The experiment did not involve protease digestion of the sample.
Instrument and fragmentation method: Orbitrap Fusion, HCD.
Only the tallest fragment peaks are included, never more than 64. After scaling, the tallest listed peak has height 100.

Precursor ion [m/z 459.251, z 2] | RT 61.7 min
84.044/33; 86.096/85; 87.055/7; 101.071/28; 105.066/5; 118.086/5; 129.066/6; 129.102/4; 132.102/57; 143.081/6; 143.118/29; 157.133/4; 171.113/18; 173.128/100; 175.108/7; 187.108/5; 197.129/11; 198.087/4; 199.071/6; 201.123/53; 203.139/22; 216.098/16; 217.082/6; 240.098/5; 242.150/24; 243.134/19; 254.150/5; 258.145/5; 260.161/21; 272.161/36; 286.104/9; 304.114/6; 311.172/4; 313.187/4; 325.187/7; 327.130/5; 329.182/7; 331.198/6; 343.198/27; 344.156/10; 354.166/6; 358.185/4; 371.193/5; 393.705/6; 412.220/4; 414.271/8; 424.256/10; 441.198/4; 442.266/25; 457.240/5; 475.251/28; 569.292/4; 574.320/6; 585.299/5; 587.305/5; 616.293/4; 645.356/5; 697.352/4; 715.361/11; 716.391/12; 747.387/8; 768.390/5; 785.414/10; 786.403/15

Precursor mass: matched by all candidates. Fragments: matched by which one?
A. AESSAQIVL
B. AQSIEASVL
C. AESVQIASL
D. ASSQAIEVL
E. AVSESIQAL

AVSESIQAL, labeled E. Matching the b and y ions to the spectrum gives 2 for A, 2 for B, 2 for C, 2 for D and 9 for E.

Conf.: fairly confident, 90%
Marked peaks:
- 84.044: imm(E-H2O)
- 86.096: imm(L/I)
- 101.071: imm(Q)
- 132.102: y1
- 143.118: a2
- 171.113: b2
- 203.139: y2
- 258.145: b3
- 286.104: int. SES-H2O
- 304.114: int. SES
- 311.172: int. SIQ-H2O
- 313.187: y3-H2O
- 329.182: int. SIQ
- 331.198: y3
- 569.292: b6-H2O
- 587.305: b6
- 697.352: b7-H2O
- 715.361: b7
- 747.387: y7
- 768.390: b8-H2O
- 786.403: b8
Likely co-fragmented peptide: SLAAVSQQL [z=2] - b2 201.123, y2 260.161, b3 272.161, b4 343.198, b5 442.266, y4 475.251, y5 574.320, y6 645.356, y7 716.391, b8 785.414